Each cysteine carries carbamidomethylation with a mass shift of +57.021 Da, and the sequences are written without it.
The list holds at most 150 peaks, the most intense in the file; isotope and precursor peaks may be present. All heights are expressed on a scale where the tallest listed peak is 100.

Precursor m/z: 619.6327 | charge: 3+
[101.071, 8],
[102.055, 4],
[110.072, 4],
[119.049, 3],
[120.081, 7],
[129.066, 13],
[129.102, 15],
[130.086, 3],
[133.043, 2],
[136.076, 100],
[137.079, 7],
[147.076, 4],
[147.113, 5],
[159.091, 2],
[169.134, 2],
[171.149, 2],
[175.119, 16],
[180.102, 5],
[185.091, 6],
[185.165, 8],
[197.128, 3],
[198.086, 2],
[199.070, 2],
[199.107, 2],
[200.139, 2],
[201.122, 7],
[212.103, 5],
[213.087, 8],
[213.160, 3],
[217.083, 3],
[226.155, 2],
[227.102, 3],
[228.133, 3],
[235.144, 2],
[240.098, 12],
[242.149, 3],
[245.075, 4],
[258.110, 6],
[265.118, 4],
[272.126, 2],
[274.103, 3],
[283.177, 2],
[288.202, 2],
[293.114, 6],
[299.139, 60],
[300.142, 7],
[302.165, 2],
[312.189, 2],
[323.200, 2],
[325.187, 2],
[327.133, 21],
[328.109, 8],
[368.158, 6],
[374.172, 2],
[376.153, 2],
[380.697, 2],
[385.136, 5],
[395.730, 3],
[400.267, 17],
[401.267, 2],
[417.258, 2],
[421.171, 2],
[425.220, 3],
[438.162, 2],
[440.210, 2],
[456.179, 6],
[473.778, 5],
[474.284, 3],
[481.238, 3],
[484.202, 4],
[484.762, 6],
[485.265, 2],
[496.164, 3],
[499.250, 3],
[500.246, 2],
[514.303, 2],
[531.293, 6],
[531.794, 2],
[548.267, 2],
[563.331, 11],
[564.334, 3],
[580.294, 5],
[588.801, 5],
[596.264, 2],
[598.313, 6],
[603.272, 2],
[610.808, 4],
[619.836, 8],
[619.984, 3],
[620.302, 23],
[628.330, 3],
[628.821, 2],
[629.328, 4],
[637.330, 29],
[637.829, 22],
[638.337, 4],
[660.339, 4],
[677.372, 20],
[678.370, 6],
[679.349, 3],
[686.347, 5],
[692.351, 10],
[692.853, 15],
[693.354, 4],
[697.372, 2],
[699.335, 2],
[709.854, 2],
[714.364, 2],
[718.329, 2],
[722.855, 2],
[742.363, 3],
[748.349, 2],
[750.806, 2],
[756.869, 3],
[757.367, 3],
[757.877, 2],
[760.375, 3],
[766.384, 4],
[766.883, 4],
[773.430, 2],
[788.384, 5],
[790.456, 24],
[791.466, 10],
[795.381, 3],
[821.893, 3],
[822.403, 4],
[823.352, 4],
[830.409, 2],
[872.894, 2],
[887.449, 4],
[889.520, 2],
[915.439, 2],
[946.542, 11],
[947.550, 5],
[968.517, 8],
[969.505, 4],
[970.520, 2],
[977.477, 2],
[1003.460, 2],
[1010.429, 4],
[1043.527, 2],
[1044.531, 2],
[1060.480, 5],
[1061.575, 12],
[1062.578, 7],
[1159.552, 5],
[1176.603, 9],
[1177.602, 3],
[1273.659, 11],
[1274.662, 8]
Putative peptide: YYEQPDN[Deamidated]GVLNYPKR
ID confidence: 0.99
Error: +1.2 ppm
Share of listed intensity explained: 64%
Source protein: Sodium/potassium-transporting ATPase subunit beta-2 (Atp1b2, P14231)
Residues: 134-148
Neutral mass: 1855.876 Da
Residues the ladder does not order: P13-K14
Labelled peaks:
101.071	immonium Q
102.055	immonium E
136.076	immonium Y
137.079	immonium Y+i
175.119	y1
185.091	internal-PD-CO
185.165	internal-VL-CO
200.139	internal-LN-CO
213.087	internal-PD
213.160	internal-VL
226.155	internal-PK
228.133	internal-LN
240.098	internal-EQ-H2O
258.110	internal-EQ
265.118	internal-YE-CO
272.126	internal-N[Deamidated]GV
293.114	internal-YE
299.139	a2
300.142	a2+i
327.133	b2
385.136	internal-PDN[Deamidated]G
395.730	y6^2
400.267	y3
401.267	y3+i
421.171	internal-YEQ
438.162	b3-H2O
456.179	b3
473.778	y8^2
474.284	y8^2+i
484.202	internal-PDN[Deamidated]GV
531.293	y9^2
531.794	y9^2+i
563.331	y4
564.334	y4+i
580.294	y10-NH3^2
588.801	y10^2
628.330	y11-H2O^2
628.821	y11-NH3^2
637.330	y11^2
637.829	y11^2+i
660.339	y5-NH3
677.372	y5
678.370	y5+i
692.351	y12-H2O^2
692.853	y12-NH3^2
693.354	y12-NH3^2+i
756.869	y13-H2O^2
757.367	y13-NH3^2
773.430	y6-NH3
790.456	y6
791.466	y6+i
889.520	y7
946.542	y8
947.550	y8+i
1061.575	y9
1062.578	y9+i
1176.603	y10
1177.602	y10+i
1273.659	y11
1274.662	y11+i

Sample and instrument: The sample analysed here came from Mus musculus. Conditions of this sample: genotype: wild type; material: forebrain; extract: integral membrane fraction (carbonate-extracted); time: adult. Protease: trypsin.